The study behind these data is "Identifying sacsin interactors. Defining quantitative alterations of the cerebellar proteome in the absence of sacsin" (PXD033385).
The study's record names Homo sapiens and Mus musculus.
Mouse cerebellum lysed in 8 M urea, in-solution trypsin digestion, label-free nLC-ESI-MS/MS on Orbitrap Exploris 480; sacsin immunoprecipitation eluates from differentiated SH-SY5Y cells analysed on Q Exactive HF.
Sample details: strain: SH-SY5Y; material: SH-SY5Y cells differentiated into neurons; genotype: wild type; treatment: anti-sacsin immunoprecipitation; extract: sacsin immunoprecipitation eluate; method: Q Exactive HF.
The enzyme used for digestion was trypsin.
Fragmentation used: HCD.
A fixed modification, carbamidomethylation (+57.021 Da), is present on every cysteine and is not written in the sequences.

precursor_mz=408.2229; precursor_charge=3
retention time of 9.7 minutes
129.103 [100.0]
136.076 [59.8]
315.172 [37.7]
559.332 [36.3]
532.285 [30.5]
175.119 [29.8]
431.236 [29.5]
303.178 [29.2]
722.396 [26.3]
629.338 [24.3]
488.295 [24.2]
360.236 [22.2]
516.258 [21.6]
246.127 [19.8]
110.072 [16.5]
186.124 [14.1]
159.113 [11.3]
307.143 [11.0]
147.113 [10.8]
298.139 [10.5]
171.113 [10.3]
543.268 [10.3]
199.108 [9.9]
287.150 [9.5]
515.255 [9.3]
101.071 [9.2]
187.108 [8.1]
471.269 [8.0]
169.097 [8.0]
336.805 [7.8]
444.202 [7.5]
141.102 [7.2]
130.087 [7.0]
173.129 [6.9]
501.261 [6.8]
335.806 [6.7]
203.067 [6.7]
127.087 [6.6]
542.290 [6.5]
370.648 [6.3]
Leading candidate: GKDSLYAQGKR
Match confidence: 99%
Molecular formula: C52H87N17O17; Calculated mass: 1221.6466 Da; Mass error: +0.2 ppm; Neutral mass: 1221.647 Da
Fragment ions: 101.071 -> imm Q | 136.076 -> imm Y | 169.097 -> b(2)-NH3 | 175.119 -> y(1) | 186.124 -> b(2) | 360.236 -> y(3) | 471.269 -> y(4)-NH3 | 488.295 -> y(4) | 516.258 -> b(10)-NH3²⁺ | 559.332 -> y(5) | 722.396 -> y(6)